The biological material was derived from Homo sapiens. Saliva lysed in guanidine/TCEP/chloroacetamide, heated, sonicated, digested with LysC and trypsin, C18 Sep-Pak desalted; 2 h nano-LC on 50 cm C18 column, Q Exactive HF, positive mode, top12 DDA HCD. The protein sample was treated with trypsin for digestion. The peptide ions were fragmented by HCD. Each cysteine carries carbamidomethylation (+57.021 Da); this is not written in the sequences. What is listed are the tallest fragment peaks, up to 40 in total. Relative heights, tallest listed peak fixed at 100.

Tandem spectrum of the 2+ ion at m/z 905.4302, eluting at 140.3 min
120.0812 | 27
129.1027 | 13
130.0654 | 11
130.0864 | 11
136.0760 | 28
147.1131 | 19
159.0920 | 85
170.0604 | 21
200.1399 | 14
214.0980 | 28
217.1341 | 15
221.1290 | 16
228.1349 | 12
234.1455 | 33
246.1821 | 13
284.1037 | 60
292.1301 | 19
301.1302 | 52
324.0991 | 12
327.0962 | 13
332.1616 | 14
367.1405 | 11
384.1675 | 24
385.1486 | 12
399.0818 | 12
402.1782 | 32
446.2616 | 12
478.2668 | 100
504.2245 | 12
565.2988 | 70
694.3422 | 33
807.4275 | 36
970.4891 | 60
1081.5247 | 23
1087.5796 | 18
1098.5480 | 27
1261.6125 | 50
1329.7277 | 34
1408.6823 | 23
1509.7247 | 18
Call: WNTFYQYLQ(deam)SPFSK
Estimated confidence: 99%
Modified residues: deamidation on Q9
Molecular formula: C88H116N18O24
Calculated monoisotopic mass: 1808.8410 Da
Mass error: +2.7 ppm
Explained intensity: 77%
Residues the ladder does not order: W1-N2, P11-F12
What each peak is: 120.0812 (F immonium); 129.1027 (y(1)-H2O); 130.0864 (y(1)-NH3); 136.0760 (Y immonium); 147.1131 (y(1)); 159.0920 (W immonium); 234.1455 (y(2)); 284.1037 (b(2)-NH3); 292.1301 (internal YQ); 301.1302 (b(2)); 332.1616 (internal SPF); 384.1675 (b(3)-H2O); 385.1486 (b(3)-NH3); 402.1782 (b(3)); 478.2668 (y(4)); 565.2988 (y(5)); 694.3422 (y(6)); 807.4275 (y(7)); 970.4891 (y(8)); 1081.5247 (y(9)-NH3); 1098.5480 (y(9)); 1261.6125 (y(10)); 1408.6823 (y(11)); 1509.7247 (y(12))